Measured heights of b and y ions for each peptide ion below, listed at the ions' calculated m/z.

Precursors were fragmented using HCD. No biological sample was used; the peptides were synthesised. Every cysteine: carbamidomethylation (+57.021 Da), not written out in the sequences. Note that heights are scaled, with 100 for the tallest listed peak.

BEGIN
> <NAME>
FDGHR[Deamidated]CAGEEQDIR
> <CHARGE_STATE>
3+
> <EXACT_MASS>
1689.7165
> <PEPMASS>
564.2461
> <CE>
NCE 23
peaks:
(175.119 25.0) "y1" / (263.103 19.0) "b2" / (266.148 11.0) "y4^2" / (288.203 100.0) "y2" / (330.669 11.0) "y5^2" / (387.653 11.0) "b6^2" / (395.190 3.0) "y6^2" / (403.230 37.0) "y3"
(423.172 17.0) "b7^2" / (423.701 5.0) "y7^2" / (451.682 5.0) "b8^2" / (457.183 5.0) "b4" / (516.204 35.0) "b9^2" / (531.289 62.0) "y4" / (539.235 9.0) "y9^2" / (580.725 21.0) "b10^2"
(644.754 8.0) "b11^2" / (660.331 85.0) "y5" / (702.268 28.0) "b12^2" / (714.818 36.0) "y12^2" / (772.331 29.0) "y13^2" / (774.299 5.0) "b6" / (789.374 36.0) "y6" / (845.336 14.0) "b7"
(846.395 75.0) "y7" / (902.357 11.0) "b8" / (917.432 10.0) "y8" / (1031.400 13.0) "b9"
END

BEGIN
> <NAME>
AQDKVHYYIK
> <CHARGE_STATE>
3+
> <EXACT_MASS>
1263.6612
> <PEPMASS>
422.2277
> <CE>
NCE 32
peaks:
(147.113 100.0) "y1" / (200.103 33.0) "b2" / (260.197 51.0) "y2" / (293.665 3.0) "y4^2" / (315.130 3.0) "b3" / (340.180 8.0) "b6^2" / (362.195 18.0) "y5^2" / (411.729 10.0) "y6^2"
(421.711 13.0) "b7^2" / (423.260 42.0) "y3" / (475.777 23.0) "y7^2" / (503.243 5.0) "b8^2" / (533.290 37.0) "y8^2" / (542.293 6.0) "b5" / (586.324 60.0) "y4" / (597.319 7.0) "y9^2"
(679.352 18.0) "b6" / (723.382 55.0) "y5" / (822.451 33.0) "y6" / (842.416 9.0) "b7" / (950.546 3.0) "y7" / (1005.479 4.0) "b8" / (1065.573 3.0) "y8"
END

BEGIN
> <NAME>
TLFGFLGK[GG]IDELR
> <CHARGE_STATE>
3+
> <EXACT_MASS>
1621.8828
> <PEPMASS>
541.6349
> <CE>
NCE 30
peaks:
(175.119 9.0) "y1" / (215.139 56.0) "b2" / (288.203 22.0) "y2" / (362.207 3.0) "b3" / (417.246 18.0) "y3" / (444.251 6.0) "y6^2" / (472.762 17.0) "y7^2" / (529.304 31.0) "y8^2"
(532.273 47.0) "y4" / (546.316 1.0) "b9^2" / (602.838 25.0) "y9^2" / (603.830 4.0) "b10^2" / (631.349 26.0) "y10^2" / (645.357 55.0) "y5" / (704.883 92.0) "y11^2" / (761.425 3.0) "y12^2"
(887.495 19.0) "y6" / (944.516 100.0) "y7" / (978.541 2.0) "b8" / (1057.600 31.0) "y8" / (1204.668 3.0) "y9" / (1261.690 4.0) "y10"
END

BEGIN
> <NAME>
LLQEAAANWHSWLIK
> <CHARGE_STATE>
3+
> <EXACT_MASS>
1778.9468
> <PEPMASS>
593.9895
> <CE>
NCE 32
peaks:
(147.113 100.0) "y1" / (187.144 14.0) "y3^2" / (227.175 76.0) "b2" / (260.197 75.0) "y2" / (355.234 13.0) "b3" / (373.281 24.0) "y3" / (392.229 9.0) "y6^2" / (485.269 14.0) "y7^2"
(542.290 30.0) "y8^2" / (559.360 17.0) "y4" / (577.809 52.0) "y9^2" / (613.327 50.0) "y10^2" / (646.392 43.0) "y5" / (648.846 53.0) "y11^2" / (713.367 51.0) "y12^2" / (760.886 5.0) "b13^2"
(777.397 24.0) "y13^2" / (783.451 40.0) "y6" / (833.939 11.0) "y14^2" / (969.531 26.0) "y7" / (1083.573 26.0) "y8" / (1154.611 21.0) "y9" / (1225.648 16.0) "y10" / (1296.685 16.0) "y11"
(1425.727 6.0) "y12"
END

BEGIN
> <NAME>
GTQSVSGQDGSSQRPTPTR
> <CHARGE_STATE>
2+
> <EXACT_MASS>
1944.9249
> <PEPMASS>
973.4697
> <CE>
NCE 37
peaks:
(175.119 17.0) "y1" / (287.135 8.0) "b3" / (373.219 12.0) "y3" / (374.167 11.0) "b4" / (543.786 100.0) "y10^2" / (571.320 30.0) "y5" / (693.840 5.0) "y13^2" / (737.356 5.0) "y14^2"
(830.406 5.0) "y16^2" / (886.414 3.0) "b18^2" / (1086.565 16.0) "y10" / (1201.592 4.0) "y11" / (1375.620 5.0) "b14"
END

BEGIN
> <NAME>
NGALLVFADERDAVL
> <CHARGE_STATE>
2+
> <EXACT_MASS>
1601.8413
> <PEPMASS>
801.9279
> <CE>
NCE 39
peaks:
(132.102 2.0) "y1" / (172.072 37.0) "b2" / (231.170 2.0) "y2" / (243.109 100.0) "b3" / (356.193 28.0) "b4" / (469.277 5.0) "b5" / (573.336 10.0) "y5" / (702.378 49.0) "y6"
(817.405 8.0) "y7" / (888.442 11.0) "y8" / (1035.510 33.0) "y9" / (1134.579 29.0) "y10" / (1247.663 17.0) "y11" / (1301.648 2.0) "b12" / (1360.747 7.0) "y12"
END

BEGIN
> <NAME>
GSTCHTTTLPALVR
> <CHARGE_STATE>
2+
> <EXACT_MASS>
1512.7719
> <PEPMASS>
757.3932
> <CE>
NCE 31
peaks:
(175.119 21.0) "y1" / (274.187 2.0) "y2" / (543.198 23.0) "b5" / (554.827 25.0) "y10^2" / (555.361 56.0) "y5" / (634.843 18.0) "y11^2" / (644.246 19.0) "b6" / (668.445 20.0) "y6"
(685.366 9.0) "y12^2" / (728.882 3.0) "y13^2" / (745.293 3.0) "b7" / (769.493 37.0) "y7" / (846.341 7.0) "b8" / (870.541 80.0) "y8" / (959.425 8.0) "b9" / (971.588 100.0) "y9"
(1108.647 32.0) "y10" / (1268.678 3.0) "y11"
END

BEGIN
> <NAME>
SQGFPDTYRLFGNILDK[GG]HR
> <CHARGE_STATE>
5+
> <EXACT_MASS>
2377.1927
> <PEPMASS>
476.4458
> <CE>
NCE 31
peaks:
(156.593 2.0) "y2^2" / (175.119 18.0) "y1" / (216.098 55.0) "b2" / (273.119 63.0) "b3" / (277.662 29.0) "y3^2" / (299.175 2.0) "y6^3" / (312.178 21.0) "y2" / (335.175 13.0) "y4^2"
(391.717 45.0) "y5^2" / (420.188 42.0) "b4" / (448.259 19.0) "y6^2" / (494.948 3.0) "y11^3" / (505.281 8.0) "y7^2" / (517.241 6.0) "b5" / (533.791 14.0) "y8^2" / (549.302 23.0) "y12^3"
(554.316 27.0) "y3" / (582.985 32.0) "y13^3" / (607.325 6.0) "y9^2" / (621.327 21.0) "y14^3" / (632.267 5.0) "b6" / (653.678 11.0) "y15^3" / (663.867 2.0) "y10^2" / (669.343 100.0) "y4"
(782.427 59.0) "y5" / (823.450 3.0) "y12^2" / (873.974 3.0) "y13^2" / (895.511 4.0) "y6" / (931.487 3.0) "y14^2"
END

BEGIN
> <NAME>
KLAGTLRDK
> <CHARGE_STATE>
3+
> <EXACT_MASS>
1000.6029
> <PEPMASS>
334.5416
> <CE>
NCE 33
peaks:
(147.113 91.4) "y1" / (242.186 14.3) "b2" / (262.140 11.4) "y2" / (316.690 8.6) "y5^2" / (345.201 17.1) "y6^2" / (380.719 14.3) "y7^2" / (418.241 17.1) "y3" / (428.256 5.7) "b8^2"
(531.325 31.4) "y4" / (689.394 100.0) "y6" / (760.431 71.4) "y7"
END